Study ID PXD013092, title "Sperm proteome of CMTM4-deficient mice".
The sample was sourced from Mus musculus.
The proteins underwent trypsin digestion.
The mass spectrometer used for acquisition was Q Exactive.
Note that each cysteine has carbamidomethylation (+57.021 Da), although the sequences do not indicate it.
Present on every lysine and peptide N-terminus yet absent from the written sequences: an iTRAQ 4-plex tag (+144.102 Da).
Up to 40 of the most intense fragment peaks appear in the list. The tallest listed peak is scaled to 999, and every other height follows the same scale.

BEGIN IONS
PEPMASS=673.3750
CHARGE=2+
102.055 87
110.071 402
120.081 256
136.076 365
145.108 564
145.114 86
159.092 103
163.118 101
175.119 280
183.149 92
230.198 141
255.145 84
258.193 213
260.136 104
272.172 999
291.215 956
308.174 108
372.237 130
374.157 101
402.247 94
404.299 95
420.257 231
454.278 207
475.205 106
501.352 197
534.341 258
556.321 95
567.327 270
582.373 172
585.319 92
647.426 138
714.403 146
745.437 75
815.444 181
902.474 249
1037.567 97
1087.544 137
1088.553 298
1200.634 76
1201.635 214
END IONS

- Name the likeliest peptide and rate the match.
  LWSTFFEK
Certainty: confident, 99%

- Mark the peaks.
  102.055 is Imm-E | 120.081 is Imm-F | 145.108 is whole tag | 159.092 is Imm-W | 230.198 is a1 | 258.193 is b1 | 291.215 is y1 | 402.247 is y2-H2O | 420.257 is y2 | 567.327 is y3 | 815.444 is y5 | 902.474 is y6 | 1088.553 is y7

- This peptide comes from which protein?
  aldose reductase (Akr1b10, Q8BIV6), residues 79 to 86.

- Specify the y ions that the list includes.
  y1, y2, y3, y5, y6 and y7.

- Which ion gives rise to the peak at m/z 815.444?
  The signal at m/z 815.444 corresponds to y5, namely the last 5 residues (TFFEK), charge 1+.